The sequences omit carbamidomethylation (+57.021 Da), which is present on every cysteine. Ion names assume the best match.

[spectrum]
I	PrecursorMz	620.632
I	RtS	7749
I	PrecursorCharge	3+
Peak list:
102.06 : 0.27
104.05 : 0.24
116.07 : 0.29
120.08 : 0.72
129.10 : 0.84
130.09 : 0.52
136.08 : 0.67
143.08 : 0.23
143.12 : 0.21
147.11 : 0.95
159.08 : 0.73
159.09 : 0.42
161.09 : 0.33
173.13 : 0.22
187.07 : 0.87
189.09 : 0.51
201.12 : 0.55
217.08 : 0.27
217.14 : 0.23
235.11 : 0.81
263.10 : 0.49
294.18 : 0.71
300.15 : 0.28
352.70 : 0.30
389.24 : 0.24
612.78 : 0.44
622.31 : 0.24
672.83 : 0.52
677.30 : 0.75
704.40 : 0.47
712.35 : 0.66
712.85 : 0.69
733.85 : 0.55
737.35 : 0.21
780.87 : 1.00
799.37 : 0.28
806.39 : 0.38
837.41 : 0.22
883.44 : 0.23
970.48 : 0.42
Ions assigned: 102.06: imm. E | 129.10: y(1)-H2O | 130.09: y(1)-NH3 | 147.11: y(1) | 159.08: a(2) | 187.07: b(2) | 300.15: b(3) | 389.24: y(3) | 622.31: y(11)^2 | 672.83: y(12)^2 | 737.35: y(13)^2 | 780.87: y(14)^2 | 837.41: y(15)^2 | 883.44: y(7) | 970.48: y(8)
Ranked matches: {"DALSETSSVSHIEDLEK": "almost certain, 99%"}
Modifications: none
Explained intensity: 40%
Source protein: Pyridoxal-dependent decarboxylase domain-containing protein 1 (PDXDC1, Q6P996)
Protein positions: 715-731
Species: Homo sapiens
Measured neutral mass: 1858.874 Da
Order taken from the database: D1-A2, S7-V9, H11-D14, L15-E16

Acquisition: organism=Homo sapiens. Sample conditions: material: colorectal tissue, microdissected cells (FFPE); clinical group: normal mucosa. Frag. method: HCD.